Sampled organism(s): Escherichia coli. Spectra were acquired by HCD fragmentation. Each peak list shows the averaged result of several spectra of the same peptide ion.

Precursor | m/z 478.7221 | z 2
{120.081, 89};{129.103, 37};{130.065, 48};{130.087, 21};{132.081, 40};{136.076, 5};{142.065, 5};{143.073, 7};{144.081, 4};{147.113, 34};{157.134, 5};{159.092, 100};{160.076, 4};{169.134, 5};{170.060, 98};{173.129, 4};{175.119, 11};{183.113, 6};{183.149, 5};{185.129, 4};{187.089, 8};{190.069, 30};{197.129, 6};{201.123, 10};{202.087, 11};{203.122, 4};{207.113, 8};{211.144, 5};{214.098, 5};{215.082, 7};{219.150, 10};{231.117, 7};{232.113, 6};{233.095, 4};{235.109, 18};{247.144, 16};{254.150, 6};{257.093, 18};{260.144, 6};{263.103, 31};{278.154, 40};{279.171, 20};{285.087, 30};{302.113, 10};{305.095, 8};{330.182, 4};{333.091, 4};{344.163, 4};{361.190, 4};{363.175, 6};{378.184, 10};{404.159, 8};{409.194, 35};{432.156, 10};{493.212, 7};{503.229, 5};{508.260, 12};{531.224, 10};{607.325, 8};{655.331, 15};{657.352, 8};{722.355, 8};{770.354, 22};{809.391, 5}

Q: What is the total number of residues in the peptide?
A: 7 residues long.

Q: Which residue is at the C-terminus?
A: It is lysine (K).

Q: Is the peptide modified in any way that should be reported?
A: Negative.

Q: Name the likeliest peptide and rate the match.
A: WDFVMMK [confident]

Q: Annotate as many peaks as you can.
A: 159.092 -> immonium W; 120.081 -> immonium F; 278.154 -> y2; 129.103 -> y1-H2O; 409.194 -> y3; 147.113 -> y1; 770.354 -> y6; 130.087 -> y1-NH3; 655.331 -> y5; 508.260 -> y4; 302.113 -> b2; 378.184 -> internal FVM; 493.212 -> internal DFVM; 260.144 -> y2-H2O